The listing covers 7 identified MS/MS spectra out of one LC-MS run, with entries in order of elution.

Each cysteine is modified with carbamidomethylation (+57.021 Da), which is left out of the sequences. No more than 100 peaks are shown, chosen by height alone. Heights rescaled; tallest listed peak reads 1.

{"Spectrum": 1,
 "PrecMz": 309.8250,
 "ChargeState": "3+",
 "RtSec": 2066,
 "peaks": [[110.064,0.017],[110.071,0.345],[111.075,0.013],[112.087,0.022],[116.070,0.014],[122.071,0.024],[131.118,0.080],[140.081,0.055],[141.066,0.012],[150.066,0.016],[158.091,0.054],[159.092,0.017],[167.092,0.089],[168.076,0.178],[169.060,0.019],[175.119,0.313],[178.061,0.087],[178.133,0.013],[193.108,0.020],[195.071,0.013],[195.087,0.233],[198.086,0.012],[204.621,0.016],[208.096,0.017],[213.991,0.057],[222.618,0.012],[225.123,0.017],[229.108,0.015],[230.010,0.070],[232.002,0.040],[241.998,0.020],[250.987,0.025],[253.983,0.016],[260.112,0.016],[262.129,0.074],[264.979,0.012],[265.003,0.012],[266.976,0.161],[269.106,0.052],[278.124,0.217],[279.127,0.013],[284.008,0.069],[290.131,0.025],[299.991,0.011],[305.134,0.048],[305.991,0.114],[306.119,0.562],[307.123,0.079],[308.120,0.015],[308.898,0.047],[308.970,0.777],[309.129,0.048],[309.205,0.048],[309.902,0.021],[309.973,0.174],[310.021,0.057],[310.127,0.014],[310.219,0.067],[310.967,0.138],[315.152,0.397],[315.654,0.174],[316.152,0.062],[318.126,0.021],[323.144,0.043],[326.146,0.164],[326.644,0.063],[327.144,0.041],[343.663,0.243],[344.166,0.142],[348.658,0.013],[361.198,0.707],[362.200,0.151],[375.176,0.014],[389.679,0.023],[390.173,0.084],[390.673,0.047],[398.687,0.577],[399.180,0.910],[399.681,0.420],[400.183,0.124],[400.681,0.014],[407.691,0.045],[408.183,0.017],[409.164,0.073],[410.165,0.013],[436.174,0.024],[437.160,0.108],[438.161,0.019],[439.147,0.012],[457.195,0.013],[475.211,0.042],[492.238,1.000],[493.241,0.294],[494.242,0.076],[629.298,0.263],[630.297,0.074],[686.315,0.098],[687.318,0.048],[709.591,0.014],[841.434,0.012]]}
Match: LQGHMWR
Estimated probability: 0.99
Explained intensity: 56%
Species: Homo sapiens
Interpreted peaks:
immonium H 110.071
immonium H+i 111.075
immonium R-17 112.087
y1-17 158.091
immonium W 159.092
internal-GH-28 167.092
y1 175.119
internal-GH 195.087
b2-17 225.123
internal-HM 269.106
internal-MW-28 290.131
y4^2 315.152
y4^2+i 315.654
internal-MW 318.126
internal-QGH 323.144
y5^2 343.663
y5^2+i 344.166
y2 361.198
y2+i 362.200
y6-17^2 399.180
y6-17^2+i 399.681
y6-17^2+2i 400.183
y6-17^2+3i 400.681
y6^2 407.691
y3-17 475.211
y3 492.238
y3+i 493.241
y3+2i 494.242
y4 629.298
y4+i 630.297
y5 686.315
y5+i 687.318

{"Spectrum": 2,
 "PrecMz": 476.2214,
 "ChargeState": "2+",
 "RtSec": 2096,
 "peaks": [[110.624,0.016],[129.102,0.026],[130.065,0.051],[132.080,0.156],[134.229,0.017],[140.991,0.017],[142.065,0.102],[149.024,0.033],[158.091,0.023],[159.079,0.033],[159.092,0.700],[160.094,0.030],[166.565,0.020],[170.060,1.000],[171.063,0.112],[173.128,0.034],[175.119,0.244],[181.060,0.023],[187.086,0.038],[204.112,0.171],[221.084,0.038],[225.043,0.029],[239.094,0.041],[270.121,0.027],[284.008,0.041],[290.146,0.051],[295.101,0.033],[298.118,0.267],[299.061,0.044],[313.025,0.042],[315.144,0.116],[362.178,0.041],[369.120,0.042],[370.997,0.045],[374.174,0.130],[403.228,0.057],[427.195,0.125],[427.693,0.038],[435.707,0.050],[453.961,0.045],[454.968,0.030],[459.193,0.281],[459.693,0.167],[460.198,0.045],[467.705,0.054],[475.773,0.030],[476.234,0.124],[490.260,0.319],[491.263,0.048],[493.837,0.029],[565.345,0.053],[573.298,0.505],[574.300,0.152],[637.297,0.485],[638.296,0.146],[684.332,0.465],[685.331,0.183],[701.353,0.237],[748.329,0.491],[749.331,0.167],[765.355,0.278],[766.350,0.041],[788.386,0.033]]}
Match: WQM[+15.9949]SLDR
Estimated probability: 0.99
Explained intensity: 53%
Species: Homo sapiens
Interpreted peaks:
y1-17 158.091
immonium W 159.092
immonium W+i 160.094
y1 175.119
y2 290.146
b2-17 298.118
b2 315.144
y6-18^2 374.174
y3 403.228
prec-17^2 467.705
y4 490.260
y4+i 491.263
y5-64 573.298
y5-64+i 574.300
y5 637.297
y5+i 638.296
y6-64 701.353
y6-17 748.329
y6-17+i 749.331
y6 765.355

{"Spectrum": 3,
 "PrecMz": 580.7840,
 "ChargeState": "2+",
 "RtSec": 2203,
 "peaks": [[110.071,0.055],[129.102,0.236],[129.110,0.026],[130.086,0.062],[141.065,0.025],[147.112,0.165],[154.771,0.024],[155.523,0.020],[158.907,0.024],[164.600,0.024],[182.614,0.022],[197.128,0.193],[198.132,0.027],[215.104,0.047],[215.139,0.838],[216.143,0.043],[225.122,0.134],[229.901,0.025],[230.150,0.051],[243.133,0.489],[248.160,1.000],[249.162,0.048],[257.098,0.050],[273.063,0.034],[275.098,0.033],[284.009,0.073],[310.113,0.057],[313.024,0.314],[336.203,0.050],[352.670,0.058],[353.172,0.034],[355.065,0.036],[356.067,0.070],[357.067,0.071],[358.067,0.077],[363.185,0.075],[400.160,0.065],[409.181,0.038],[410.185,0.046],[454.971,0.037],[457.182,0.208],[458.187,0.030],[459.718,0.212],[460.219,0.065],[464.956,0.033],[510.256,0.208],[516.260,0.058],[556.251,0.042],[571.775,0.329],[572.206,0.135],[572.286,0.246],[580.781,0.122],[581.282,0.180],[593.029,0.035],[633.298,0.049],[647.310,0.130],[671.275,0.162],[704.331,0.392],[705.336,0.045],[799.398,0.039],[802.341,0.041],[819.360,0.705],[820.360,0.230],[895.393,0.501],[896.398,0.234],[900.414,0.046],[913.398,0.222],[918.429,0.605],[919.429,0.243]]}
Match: ELVDGHFDTK
Estimated probability: 0.99
Explained intensity: 79%
Species: Homo sapiens
Interpreted peaks:
immonium H 110.071
y1-18 129.102
y1-17 130.086
y1 147.112
internal-VD 215.104
a2 215.139
a2+i 216.143
b2-18 225.122
y2-18 230.150
b2 243.133
y2 248.160
y2+i 249.162
internal-DGH 310.113
y6^2 352.670
y6^2+i 353.172
y3 363.185
internal-HFD 400.160
internal-VDGH 409.181
y7^2 410.185
internal-DGHF 457.182
internal-DGHF+i 458.187
y8^2 459.718
y8^2+i 460.219
y4 510.256
y9^2 516.260
prec-18^2 571.775
prec^2 580.781
b6-18 633.298
y5 647.310
y6 704.331
y6+i 705.336
y7-17 802.341
y7 819.360
y7+i 820.360
b8-18 895.393
b8-18+i 896.398
y8-18 900.414
b8 913.398
y8 918.429
y8+i 919.429

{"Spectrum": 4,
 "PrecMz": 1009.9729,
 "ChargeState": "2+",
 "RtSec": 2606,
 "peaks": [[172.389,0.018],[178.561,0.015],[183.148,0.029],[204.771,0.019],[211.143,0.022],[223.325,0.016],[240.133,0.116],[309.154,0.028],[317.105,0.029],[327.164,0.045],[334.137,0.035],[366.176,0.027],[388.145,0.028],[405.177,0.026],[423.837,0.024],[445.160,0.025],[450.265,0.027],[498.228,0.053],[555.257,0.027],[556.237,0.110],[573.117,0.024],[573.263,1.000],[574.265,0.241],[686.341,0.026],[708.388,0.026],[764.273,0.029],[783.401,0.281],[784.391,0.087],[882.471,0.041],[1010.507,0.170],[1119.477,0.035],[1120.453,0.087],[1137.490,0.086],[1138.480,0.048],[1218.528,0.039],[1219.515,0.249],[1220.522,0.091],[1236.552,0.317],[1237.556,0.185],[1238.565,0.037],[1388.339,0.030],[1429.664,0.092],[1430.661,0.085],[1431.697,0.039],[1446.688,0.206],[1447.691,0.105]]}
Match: QAEEDAHLDGAVPIPAASGNG
Estimated probability: 0.90
Explained intensity: 83%
Species: Homo sapiens
Interpreted peaks:
internal-PI-28 183.148
internal-PI 211.143
internal-PAA 240.133
y4 334.137
internal-HLD 366.176
y5-17 388.145
y5 405.177
internal-AEED 445.160
y7-18 555.257
y7-17 556.237
y7 573.263
y7+i 574.265
y8 686.341
y9 783.401
y10 882.471
b11-18 1119.477
b11-17 1120.453
b11 1137.490
b12-17 1219.515
b12-17+i 1220.522
b12 1236.552
b12+i 1237.556
b12+2i 1238.565
b14-17 1429.664
b14-17+i 1430.661
b14 1446.688
b14+i 1447.691

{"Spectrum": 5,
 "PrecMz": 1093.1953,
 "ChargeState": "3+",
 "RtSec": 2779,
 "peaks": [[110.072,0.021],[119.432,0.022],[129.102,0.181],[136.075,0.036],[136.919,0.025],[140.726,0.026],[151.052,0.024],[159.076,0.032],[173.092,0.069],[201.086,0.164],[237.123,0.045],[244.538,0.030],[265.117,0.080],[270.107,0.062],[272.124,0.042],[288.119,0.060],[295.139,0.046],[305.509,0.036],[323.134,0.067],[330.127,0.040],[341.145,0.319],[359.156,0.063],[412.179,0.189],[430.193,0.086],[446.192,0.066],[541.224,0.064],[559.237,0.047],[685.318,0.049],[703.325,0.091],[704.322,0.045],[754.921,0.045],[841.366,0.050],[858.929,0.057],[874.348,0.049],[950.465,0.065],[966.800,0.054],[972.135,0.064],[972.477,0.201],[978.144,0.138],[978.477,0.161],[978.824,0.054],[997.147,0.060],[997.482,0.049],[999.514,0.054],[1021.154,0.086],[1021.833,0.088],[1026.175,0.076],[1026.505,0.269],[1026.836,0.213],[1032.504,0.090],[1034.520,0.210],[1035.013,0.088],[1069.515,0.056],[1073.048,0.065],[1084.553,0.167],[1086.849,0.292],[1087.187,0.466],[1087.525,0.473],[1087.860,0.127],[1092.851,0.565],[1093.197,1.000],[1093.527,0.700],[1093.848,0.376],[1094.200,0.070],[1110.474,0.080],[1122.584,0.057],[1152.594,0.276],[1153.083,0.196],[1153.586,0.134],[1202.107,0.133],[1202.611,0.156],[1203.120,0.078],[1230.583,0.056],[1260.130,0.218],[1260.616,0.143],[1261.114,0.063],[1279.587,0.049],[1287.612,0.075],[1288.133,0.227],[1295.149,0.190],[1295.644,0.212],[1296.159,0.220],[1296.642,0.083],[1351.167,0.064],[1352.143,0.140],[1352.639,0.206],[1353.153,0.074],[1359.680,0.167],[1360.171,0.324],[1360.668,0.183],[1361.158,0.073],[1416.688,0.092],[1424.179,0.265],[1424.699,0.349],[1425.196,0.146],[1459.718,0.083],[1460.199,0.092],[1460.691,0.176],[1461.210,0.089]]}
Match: EASAAEEADVHVAVVVRPGNAGLTDDEKTYY as its M+1 isotope
Estimated probability: 0.90
Explained intensity: 44%
Species: Homo sapiens
Interpreted peaks:
immonium H 110.072
immonium Y 136.075
internal-AS 159.076
a2 173.092
b2 201.086
internal-TY-28 237.123
internal-TY 265.117
b3-18 270.107
internal-AAE 272.124
b3 288.119
internal-AEE 330.127
b4-18 341.145
b4 359.156
b5-18 412.179
b5 430.193
y3 446.192
b6-18 541.224
b6 559.237
y5-18 685.318
y5 703.325
y5+i 704.322
b17-17^2 858.929
b9 874.348
y19^2 1034.520
y19^2+i 1035.013
prec-18^3 1086.849
prec-18^3+i 1087.187
prec-18^3+2i 1087.525
prec-18^3+3i 1087.860
b11 1110.474
y21^2 1152.594
y22^2 1202.107
y22^2+i 1202.611
y22^2+2i 1203.120
b26^2 1287.612
y24^2 1295.149
y24^2+i 1295.644
y25-17^2 1351.167
b27^2 1352.143
b27^2+i 1352.639
y25^2 1359.680
y25^2+i 1360.171
y25^2+2i 1360.668
y26^2 1424.179
y27^2 1459.718

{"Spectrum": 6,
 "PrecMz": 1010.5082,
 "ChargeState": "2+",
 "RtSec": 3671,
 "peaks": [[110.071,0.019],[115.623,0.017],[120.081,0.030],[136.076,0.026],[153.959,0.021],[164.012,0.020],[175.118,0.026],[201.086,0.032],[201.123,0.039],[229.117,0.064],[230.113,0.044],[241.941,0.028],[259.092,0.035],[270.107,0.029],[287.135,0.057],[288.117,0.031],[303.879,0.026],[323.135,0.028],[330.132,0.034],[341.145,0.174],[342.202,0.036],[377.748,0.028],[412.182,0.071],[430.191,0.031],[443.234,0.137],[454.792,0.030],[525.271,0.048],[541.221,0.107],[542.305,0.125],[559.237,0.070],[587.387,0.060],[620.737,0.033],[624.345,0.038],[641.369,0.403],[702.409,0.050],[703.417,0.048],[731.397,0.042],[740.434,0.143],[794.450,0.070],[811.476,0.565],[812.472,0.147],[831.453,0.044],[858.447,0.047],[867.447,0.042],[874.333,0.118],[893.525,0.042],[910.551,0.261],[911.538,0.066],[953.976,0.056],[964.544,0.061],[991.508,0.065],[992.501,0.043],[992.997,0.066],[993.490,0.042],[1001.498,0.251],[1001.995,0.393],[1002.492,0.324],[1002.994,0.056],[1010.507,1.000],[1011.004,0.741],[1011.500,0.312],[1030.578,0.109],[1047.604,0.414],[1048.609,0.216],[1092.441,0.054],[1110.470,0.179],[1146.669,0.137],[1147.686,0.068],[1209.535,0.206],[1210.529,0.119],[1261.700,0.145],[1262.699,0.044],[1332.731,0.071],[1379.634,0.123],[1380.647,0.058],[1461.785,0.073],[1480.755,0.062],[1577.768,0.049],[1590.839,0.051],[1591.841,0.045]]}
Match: EASAAEEADVHVAVVVRPGN
Estimated probability: 0.99
Explained intensity: 87%
Species: Homo sapiens
Interpreted peaks:
immonium H 110.071
b2 201.086
internal-ASA 230.113
internal-EE 259.092
b3-18 270.107
y3 287.135
b3 288.117
b4-18 341.145
b5-18 412.182
b5 430.191
y4 443.234
y5-17 525.271
b6-18 541.221
y5 542.305
b6 559.237
y6-17 624.345
y6 641.369
y14^2 731.397
y7 740.434
y8-17 794.450
y8 811.476
y8+i 812.472
b17-18^2 858.447
b17^2 867.447
b9 874.333
y9-17 893.525
y9 910.551
prec-18^2 1001.498
prec-17^2 1001.995
prec-17^2+i 1002.492
prec-17^2+2i 1002.994
prec^2 1010.507
prec^2+i 1011.004
prec^2+2i 1011.500
y10-17 1030.578
y10 1047.604
y10+i 1048.609
b11-18 1092.441
b11 1110.470
y11 1146.669
b12 1209.535
b12+i 1210.529
y12 1261.700
y12+i 1262.699
y13 1332.731
b14 1379.634
b14+i 1380.647
y14 1461.785
b16 1577.768
y15 1590.839
y15+i 1591.841

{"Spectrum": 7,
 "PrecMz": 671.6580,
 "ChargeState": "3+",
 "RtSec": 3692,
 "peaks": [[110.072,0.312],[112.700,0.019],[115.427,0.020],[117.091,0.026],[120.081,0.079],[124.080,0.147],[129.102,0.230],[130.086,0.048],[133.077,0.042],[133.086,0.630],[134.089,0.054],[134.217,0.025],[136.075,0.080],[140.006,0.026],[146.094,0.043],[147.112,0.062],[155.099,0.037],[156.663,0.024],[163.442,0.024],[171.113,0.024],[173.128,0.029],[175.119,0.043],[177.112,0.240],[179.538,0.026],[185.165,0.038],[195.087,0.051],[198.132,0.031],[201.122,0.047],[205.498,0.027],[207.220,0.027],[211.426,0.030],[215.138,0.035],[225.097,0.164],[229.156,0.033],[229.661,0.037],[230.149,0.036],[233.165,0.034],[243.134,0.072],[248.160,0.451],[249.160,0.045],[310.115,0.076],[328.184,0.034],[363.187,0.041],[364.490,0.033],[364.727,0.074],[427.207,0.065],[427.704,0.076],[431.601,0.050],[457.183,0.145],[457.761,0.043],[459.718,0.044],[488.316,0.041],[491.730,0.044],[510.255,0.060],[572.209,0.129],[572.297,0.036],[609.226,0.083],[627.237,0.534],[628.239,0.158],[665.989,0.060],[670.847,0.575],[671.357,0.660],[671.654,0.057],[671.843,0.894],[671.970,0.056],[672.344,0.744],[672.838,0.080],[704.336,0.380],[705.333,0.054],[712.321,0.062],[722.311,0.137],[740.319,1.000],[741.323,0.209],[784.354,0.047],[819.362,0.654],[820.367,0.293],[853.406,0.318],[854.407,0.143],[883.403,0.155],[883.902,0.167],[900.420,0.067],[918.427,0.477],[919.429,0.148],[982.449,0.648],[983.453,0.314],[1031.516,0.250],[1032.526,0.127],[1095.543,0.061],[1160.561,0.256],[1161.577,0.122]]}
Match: HSTEGDILELVDGHFDTK
Estimated probability: 0.99
Explained intensity: 61%
Species: Homo sapiens
Interpreted peaks:
immonium H 110.072
immonium F 120.081
y1-18 129.102
y1-17 130.086
y1 147.112
internal-GH 195.087
internal-LE-28 215.138
b2 225.097
y2-18 230.149
internal-LE 243.134
y2 248.160
internal-DGH 310.115
internal-LVD 328.184
y3 363.187
b8^2 427.207
internal-DGHF 457.183
y8^2 459.718
b9^2 491.730
y4 510.255
b6-18 609.226
b6 627.237
b6+i 628.239
prec-17^3 665.989
prec^3 671.654
y6 704.336
y6+i 705.333
a7 712.321
b7-18 722.311
b7 740.319
b7+i 741.323
y7 819.362
y7+i 820.367
b8 853.406
b8+i 854.407
b16^2 883.403
b16^2+i 883.902
y8-18 900.420
y8 918.427
y8+i 919.429
b9 982.449
b9+i 983.453
y9 1031.516
y9+i 1032.526
b10 1095.543
y10 1160.561

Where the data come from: The sample was taken from Homo sapiens. How were the ions fragmented? By HCD.